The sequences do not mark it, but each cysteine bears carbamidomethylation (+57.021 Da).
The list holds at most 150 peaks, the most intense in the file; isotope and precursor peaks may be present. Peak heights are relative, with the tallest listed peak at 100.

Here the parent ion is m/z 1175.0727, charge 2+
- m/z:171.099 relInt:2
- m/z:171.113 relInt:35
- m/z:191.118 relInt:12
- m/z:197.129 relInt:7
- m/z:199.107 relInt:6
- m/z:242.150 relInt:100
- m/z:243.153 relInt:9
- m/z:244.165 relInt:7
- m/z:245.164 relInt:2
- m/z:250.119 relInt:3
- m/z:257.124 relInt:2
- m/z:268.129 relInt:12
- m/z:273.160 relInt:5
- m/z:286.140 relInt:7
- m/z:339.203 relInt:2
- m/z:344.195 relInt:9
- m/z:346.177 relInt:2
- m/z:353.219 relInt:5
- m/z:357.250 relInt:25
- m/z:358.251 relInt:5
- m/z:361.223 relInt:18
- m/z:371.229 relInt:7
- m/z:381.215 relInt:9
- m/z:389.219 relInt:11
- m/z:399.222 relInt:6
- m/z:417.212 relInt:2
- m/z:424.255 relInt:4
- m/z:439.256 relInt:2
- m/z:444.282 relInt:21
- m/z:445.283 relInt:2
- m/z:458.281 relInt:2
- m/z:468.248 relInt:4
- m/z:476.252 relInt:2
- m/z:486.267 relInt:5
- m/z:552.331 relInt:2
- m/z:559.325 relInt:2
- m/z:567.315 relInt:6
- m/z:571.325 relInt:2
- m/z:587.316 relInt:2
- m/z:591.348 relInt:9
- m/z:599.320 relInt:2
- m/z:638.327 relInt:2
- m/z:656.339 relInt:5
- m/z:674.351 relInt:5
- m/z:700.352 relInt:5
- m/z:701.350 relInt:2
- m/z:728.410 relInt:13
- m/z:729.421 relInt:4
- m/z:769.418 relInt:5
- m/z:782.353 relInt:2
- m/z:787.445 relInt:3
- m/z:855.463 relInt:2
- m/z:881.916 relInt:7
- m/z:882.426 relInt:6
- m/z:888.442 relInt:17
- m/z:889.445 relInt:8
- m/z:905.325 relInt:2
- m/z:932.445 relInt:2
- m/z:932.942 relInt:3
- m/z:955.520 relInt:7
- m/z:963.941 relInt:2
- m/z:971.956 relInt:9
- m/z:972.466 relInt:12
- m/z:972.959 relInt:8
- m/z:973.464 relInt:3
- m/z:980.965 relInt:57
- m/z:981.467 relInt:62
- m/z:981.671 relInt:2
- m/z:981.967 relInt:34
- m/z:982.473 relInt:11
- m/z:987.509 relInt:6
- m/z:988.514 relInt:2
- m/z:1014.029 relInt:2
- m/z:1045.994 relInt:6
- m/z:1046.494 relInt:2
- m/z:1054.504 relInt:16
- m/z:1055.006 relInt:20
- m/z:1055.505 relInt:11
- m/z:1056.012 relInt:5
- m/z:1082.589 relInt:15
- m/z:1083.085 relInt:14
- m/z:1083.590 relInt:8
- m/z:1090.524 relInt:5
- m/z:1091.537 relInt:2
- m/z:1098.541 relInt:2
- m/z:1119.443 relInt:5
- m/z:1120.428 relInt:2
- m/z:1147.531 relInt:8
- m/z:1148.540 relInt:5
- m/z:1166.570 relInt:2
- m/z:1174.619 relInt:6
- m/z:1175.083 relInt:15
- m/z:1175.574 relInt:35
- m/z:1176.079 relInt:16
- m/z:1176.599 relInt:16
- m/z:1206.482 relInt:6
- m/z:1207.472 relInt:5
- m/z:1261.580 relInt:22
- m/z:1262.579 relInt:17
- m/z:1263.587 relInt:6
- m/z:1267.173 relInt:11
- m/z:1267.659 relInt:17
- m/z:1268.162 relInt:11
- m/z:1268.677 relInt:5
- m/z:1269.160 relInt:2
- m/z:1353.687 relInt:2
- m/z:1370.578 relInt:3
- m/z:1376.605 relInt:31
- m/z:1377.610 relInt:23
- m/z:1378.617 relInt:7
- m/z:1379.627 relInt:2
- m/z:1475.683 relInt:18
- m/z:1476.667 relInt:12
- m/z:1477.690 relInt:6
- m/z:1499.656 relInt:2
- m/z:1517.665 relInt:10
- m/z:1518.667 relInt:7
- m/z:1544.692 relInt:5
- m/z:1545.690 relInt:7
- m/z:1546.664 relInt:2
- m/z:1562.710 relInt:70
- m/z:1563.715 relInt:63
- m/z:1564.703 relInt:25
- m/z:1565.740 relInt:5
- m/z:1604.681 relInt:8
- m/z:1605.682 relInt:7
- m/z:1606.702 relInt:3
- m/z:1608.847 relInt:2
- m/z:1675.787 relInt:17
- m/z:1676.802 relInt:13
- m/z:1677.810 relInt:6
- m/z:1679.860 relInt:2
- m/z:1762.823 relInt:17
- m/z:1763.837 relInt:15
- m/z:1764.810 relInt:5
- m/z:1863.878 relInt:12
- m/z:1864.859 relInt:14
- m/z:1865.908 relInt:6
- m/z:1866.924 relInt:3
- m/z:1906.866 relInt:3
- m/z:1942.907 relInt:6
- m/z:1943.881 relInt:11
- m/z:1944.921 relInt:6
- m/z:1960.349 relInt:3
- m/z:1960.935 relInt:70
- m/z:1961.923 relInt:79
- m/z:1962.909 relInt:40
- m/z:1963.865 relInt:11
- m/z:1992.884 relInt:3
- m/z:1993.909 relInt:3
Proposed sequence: GIAFPTSISVN(+0.98)NCVCHFSPLK
Confidence in the match: 98%
Next best: nothing close
Modifications: deamidation on N11
Formula: C104H161N27O31S2
Monoisotopic mass: 2348.1293 Da
Mass error: +0.6 ppm
Source protein: Proliferation-associated protein 2G4 (PA2G4, Q9UQ80)
Species: Homo sapiens
Measured neutral mass: 2348.131 Da
Identified fragments: 171.113 b2; 199.107 internal-PT; 242.150 b3; 243.153 b3 isotope; 268.129 internal-PTS-H2O; 286.140 internal-PTS; 346.177 internal-FPT; 357.250 y3; 358.251 y3 isotope; 361.223 a4; 389.219 b4; 399.222 internal-PTSI; 417.212 internal-AFPT; 444.282 y4; 445.283 y4 isotope; 486.267 b5; 559.325 a6; 587.316 b6; 591.348 y5; 656.339 b7-H2O; 674.351 b7; 728.410 y6; 769.418 b8-H2O; 787.445 b8; 881.916 y15++; 882.426 y15++ isotope; 888.442 y7; 889.445 y7 isotope; 932.445 y16++; 932.942 y16++ isotope; 955.520 b10-H2O; 971.956 y17-H2O++; 972.466 y17-NH3++; 972.959 y17-NH3++ isotope; 973.464 y17-NH3++ 2nd isotope; 980.965 y17++; 981.467 y17++ isotope; 981.967 y17++ 2nd isotope; 982.473 y17++ 3rd isotope; 987.509 y8; 988.514 y8 isotope; 1045.994 y18-NH3++; 1046.494 y18-NH3++ isotope; 1054.504 y18++; 1055.006 y18++ isotope; 1055.505 y18++ 2nd isotope; 1056.012 y18++ 3rd isotope; 1147.531 y9; 1148.540 y9 isotope; 1166.570 precursor-NH3++; 1261.580 y10; 1262.579 y10 isotope; 1263.587 y10 2nd isotope; 1376.605 y11; 1377.610 y11 isotope; 1378.617 y11 2nd isotope; 1379.627 y11 3rd isotope; 1475.683 y12; 1544.692 y13-H2O; 1545.690 y13-NH3; 1562.710 y13; 1563.715 y13 isotope; 1675.787 y14; 1676.802 y14 isotope; 1677.810 y14 2nd isotope; 1762.823 y15; 1763.837 y15 isotope; 1863.878 y16; 1942.907 y17-H2O; 1943.881 y17-NH3; 1960.935 y17; 1961.923 y17 isotope; 1992.884 b18

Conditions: The analysed material came from Homo sapiens. Experimental condition: run type: fraction series; strain: Hep3B; material: cells; health: hepatocellular carcinoma; method: Q Exactive, data-dependent LC-MS/MS; fraction: fraction 16. The spectra were recorded with HCD fragmentation.